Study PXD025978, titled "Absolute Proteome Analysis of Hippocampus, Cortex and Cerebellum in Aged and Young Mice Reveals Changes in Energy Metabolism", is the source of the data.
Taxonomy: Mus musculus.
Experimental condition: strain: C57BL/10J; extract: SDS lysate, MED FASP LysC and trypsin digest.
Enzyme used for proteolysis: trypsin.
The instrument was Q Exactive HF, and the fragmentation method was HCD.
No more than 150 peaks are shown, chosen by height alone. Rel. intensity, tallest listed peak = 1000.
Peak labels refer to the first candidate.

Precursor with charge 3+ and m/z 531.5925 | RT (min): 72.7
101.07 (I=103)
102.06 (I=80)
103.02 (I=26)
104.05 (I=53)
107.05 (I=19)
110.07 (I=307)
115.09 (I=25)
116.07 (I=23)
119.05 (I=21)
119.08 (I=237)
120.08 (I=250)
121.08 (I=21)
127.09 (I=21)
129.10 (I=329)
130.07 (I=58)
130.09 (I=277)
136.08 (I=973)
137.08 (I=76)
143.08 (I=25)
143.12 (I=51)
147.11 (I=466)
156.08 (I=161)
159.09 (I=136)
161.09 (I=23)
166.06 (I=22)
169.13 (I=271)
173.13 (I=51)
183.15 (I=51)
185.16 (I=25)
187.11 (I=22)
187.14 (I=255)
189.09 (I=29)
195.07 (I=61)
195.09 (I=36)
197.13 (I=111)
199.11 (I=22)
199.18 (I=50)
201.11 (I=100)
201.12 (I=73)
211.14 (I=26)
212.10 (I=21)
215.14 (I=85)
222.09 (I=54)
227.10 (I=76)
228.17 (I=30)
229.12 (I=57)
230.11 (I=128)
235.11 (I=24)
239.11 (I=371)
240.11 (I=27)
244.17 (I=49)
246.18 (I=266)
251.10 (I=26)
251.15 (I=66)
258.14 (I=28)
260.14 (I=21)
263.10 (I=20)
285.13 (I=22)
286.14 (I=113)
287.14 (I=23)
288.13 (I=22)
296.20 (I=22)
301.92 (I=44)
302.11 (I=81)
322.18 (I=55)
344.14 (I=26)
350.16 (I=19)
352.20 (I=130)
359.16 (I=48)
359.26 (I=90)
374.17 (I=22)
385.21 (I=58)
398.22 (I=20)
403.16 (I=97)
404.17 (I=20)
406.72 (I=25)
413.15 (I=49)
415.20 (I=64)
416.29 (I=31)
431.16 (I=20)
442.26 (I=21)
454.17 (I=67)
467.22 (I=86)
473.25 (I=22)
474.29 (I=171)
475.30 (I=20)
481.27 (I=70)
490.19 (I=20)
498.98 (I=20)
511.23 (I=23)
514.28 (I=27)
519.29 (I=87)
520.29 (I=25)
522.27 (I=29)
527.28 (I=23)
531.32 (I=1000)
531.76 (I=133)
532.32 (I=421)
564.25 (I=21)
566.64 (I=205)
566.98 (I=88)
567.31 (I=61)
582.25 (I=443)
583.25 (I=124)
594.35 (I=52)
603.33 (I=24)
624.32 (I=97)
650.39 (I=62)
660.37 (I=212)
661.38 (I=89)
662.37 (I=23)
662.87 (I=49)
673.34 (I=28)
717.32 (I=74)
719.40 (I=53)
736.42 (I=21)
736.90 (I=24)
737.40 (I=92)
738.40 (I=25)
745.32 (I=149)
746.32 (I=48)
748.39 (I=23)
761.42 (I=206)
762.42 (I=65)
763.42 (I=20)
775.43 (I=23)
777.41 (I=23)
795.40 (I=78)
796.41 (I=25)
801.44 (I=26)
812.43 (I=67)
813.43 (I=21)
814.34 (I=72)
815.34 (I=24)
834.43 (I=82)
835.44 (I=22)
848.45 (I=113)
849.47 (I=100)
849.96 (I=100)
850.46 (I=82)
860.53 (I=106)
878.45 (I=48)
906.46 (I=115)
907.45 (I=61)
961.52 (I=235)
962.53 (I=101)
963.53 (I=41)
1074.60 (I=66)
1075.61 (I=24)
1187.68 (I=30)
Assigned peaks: 147.11 y1 +K | 246.18 y2 +V | 359.26 y3 +I | 474.29 y4 +D | 660.37 y5 +W | 761.42 y6 +T | 848.45 y7 +S | 239.11 b2 +TH | 352.20 b3 +I | 467.22 b4 +D | 582.25 b5 +D | 745.32 b6 +Y | 129.10 y1-H2O | 130.09 y1-NH3 | 228.17 y2-H2O | 322.18 y5-NH3 2+ | 564.25 b5-H2O | 814.34 b7-H2O | 717.32 a6 | 161.09 internal ST-CO | 189.09 internal ST | 201.12 internal ID-CO | 229.12 internal ID | 251.10 internal YS | 251.15 internal HI | 260.14 internal TW-CO | 288.13 internal TW | 302.11 internal WD | 344.14 internal IDD | 403.16 internal TWD | 415.20 internal WDI | 490.19 internal STWD | 110.07 imm(H) | 136.08 imm(Y) | 159.09 imm(W) | 137.08 imm(Y) isotope | 240.11 b2 isotope | 404.17 internal TWD isotope | 475.30 y4 isotope | 583.25 b5 isotope | 746.32 b6 isotope
Candidate sequences:
1. THIDDYSTWDIVK [99%]
Chemical formula: C72H105N17O24
Share of listed intensity explained: 43%
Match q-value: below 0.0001
Taxon: Mus musculus
Observed mass: 1591.756 Da